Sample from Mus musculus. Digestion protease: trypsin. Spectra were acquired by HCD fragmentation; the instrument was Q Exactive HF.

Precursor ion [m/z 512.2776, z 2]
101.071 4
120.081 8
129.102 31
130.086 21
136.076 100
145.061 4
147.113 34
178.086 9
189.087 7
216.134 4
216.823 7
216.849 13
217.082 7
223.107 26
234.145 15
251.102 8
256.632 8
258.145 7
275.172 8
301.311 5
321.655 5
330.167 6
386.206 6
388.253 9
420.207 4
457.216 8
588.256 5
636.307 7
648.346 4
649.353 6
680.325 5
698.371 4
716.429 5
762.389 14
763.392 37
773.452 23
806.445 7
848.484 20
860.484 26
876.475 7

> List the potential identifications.
YSGSQLLQK
Estimated probability: 99%

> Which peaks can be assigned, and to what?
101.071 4 imm(Q)
120.081 8 n/a
129.102 31 y1-18
130.086 21 y1-17
136.076 100 imm(Y)
145.061 4 SG internal
147.113 34 y1
178.086 9 n/a
189.087 7 n/a
216.134 4 n/a
216.823 7 n/a
216.849 13 n/a
217.082 7 n/a
223.107 26 a2
234.145 15 n/a
251.102 8 b2
256.632 8 n/a
258.145 7 y2-17
275.172 8 y2
301.311 5 n/a
321.655 5 n/a
330.167 6 n/a
386.206 6 GSQL internal
388.253 9 y3
420.207 4 n/a
457.216 8 n/a
588.256 5 n/a
636.307 7 n/a
648.346 4 n/a
649.353 6 n/a
680.325 5 n/a
698.371 4 n/a
716.429 5 y6
762.389 14 n/a
763.392 37 n/a
773.452 23 y7
806.445 7 n/a
848.484 20 n/a
860.484 26 y8
876.475 7 n/a

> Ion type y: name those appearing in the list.
y1, y2, y3, y6, y7 and y8.

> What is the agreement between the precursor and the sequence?
Against the calculated m/z of 512.2771, the error is +1.0 ppm.

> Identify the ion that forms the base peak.
You are looking at imm(Y) at m/z 136.076, which corresponds to the immonium ion of tyrosine.

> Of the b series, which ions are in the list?
b2.